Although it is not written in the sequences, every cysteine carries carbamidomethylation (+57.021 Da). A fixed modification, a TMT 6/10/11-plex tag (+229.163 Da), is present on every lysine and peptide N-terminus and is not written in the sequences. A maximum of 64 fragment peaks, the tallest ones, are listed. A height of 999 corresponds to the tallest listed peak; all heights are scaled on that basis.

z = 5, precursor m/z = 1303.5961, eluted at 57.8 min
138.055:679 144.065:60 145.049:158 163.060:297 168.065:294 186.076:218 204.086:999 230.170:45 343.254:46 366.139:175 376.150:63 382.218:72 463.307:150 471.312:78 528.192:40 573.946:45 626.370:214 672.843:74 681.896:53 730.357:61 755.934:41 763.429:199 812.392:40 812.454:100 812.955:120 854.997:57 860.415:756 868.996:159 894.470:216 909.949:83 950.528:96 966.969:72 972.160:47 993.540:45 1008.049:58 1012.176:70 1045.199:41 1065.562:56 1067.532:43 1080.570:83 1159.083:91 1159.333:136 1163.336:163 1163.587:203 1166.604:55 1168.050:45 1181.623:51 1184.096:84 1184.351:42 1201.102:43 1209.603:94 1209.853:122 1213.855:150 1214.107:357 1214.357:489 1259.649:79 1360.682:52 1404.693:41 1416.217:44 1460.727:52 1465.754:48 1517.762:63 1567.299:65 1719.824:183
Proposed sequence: no confident match
Precursor neutral mass: 6512.944 Da

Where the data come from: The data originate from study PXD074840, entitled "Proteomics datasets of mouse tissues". In terms of species, the sample is from Mus musculus. Digestion was done with trypsin. The instrument in this experiment was Orbitrap Exploris 240; ions were fragmented by HCD.